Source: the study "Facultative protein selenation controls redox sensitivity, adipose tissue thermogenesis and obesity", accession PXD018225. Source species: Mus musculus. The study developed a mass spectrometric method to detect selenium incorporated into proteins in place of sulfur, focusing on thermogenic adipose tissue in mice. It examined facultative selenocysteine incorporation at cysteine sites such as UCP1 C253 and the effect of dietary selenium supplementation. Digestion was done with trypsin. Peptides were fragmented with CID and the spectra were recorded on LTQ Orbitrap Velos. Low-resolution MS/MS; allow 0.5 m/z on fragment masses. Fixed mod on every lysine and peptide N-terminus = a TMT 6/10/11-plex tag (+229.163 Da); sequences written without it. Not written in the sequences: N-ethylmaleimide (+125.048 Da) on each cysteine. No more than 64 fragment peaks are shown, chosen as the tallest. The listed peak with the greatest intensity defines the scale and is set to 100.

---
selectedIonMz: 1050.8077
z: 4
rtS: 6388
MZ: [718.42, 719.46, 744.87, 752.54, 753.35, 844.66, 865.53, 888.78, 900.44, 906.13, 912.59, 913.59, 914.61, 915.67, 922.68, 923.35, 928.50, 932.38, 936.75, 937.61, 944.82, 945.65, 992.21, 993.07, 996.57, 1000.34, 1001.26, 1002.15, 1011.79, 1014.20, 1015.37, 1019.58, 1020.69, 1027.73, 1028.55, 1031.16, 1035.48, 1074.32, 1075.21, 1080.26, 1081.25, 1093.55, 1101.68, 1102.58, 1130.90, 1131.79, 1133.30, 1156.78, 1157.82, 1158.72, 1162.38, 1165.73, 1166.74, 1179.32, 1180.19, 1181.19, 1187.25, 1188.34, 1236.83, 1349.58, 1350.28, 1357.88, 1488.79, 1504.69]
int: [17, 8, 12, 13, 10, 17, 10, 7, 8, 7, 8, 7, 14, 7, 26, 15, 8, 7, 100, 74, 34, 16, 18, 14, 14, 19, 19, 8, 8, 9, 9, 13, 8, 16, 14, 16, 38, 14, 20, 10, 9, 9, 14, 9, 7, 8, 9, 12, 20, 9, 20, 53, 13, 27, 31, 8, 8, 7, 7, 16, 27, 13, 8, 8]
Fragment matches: 932.38 (y4); 936.75 (y13 2+); 1074.32 (y15 2+); 1130.90 (y16 2+); 1179.32 (y17 2+); 718.42 (b4); 865.53 (b12 2+); 922.68 (b13 2+); 1027.73 (b15 2+); 914.61 (y4-H2O); 752.54 (b10 2+ or y9 2+); 844.66 (y11 2+ or y3-NH3); 1349.58 (y20 2+ or b21 2+); 719.46 (b4 13C)
Peptide candidates:
- FILDGWHEM[+15.9949]EPENPLFQPSPSMNNLVAQKK - fairly confident, 90%
Modifications: oxidation on M9
Theoretical neutral mass: 4199.1792 Da
From protein: Hydroxyacyl-coenzyme A dehydrogenase, mitochondrial (Hadh, Q61425)
Location: 272-301
Protein's organism: Mus musculus
Neutral mass: 4199.202 Da
Order not shown by the fragments: F1-D4, G5-E12, F16-Q17, P18-V26, A27-K30